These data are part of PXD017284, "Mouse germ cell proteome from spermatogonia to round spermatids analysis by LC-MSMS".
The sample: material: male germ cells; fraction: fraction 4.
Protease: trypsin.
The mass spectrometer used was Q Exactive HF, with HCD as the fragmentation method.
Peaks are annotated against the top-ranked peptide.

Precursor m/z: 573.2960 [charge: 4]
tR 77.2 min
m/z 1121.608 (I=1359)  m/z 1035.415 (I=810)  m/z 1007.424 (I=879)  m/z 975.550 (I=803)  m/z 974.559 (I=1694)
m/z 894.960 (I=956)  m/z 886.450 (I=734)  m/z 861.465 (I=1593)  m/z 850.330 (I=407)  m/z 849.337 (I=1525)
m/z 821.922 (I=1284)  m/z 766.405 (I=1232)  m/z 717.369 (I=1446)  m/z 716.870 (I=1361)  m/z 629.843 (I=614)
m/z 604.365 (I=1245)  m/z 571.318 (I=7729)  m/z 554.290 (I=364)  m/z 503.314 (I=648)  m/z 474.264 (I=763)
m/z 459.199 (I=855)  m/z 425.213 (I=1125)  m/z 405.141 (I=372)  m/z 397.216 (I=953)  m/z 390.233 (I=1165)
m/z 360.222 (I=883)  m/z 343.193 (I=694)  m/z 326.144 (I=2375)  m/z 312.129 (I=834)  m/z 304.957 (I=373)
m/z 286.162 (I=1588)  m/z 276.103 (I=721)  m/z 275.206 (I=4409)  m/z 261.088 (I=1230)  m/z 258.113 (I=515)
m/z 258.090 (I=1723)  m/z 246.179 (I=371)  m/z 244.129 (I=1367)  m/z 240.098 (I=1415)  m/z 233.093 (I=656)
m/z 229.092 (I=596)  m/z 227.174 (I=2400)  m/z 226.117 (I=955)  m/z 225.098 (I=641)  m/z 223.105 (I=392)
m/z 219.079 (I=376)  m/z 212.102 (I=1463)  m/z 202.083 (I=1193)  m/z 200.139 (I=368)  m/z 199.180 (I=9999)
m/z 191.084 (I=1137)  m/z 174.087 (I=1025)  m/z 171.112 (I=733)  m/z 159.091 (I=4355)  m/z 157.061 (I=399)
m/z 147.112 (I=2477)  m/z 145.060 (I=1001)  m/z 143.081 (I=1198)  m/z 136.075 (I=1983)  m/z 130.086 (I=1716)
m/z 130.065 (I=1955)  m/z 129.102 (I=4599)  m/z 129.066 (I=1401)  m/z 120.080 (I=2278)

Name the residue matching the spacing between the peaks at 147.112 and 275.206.
The two peaks differ by 128.094; this matches lysine (K), residue mass 128.095.

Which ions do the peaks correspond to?
147.112 = y1, 275.206 = y2, 390.233 = y3, 503.314 = y4, 604.365 = y5, 861.465 = y7, 974.559 = y8, 1121.608 = y9, 629.843 = y10^2, 716.870 = y12^2, 766.405 = y13^2, 894.960 = y15^2, 227.174 = b2, 129.102 = y1-18, 130.086 = y1-17, 821.922 = y14-17^2, 886.450 = y15-17^2, 199.180 = a2, 312.129 = int. SSH, 405.141 = int. GSME, 459.199 = int. SSHF, 120.080 = imm. F, 717.369 = y12^2 13C

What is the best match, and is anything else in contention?
LLGSMEQVSSHFLEQTLDKK
P(correct): 99%